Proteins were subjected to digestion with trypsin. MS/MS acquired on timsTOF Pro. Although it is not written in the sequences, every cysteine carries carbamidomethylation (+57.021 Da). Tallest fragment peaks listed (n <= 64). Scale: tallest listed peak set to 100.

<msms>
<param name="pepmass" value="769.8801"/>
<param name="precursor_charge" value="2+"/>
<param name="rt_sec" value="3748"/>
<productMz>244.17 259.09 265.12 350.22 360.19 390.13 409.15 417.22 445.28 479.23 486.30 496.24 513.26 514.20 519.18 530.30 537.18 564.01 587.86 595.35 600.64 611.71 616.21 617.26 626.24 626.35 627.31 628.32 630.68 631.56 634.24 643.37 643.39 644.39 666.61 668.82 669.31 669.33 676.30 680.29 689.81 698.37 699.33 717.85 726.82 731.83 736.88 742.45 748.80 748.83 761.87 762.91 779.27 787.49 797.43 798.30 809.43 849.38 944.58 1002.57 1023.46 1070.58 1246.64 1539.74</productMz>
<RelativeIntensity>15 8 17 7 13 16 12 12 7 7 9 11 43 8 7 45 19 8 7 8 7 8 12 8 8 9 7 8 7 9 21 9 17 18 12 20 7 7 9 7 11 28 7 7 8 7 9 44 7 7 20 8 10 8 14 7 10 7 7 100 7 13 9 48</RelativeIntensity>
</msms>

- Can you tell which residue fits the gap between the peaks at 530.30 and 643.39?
  The spacing of 113.09 matches leucine or isoleucine (L/I), whose residue mass is 113.08.

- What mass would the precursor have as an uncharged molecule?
  It is 1537.746 Da, since (m/z − 1.00728) × 2 gives that value.

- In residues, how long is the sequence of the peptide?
  A total of 12 residues.

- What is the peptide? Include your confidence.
  EYDEPYVLLQNR, near certain

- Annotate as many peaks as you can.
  {"1002.57": "y_8", "530.30": "y_4", "742.45": "y_6", "537.18": "b_4", "265.12": "a_2", "643.39": "y_5", "390.13": "b_3-H2O", "360.19": "internal-PYV", "417.22": "y_3", "626.35": "y_5-NH3", "1246.64": "y_10"}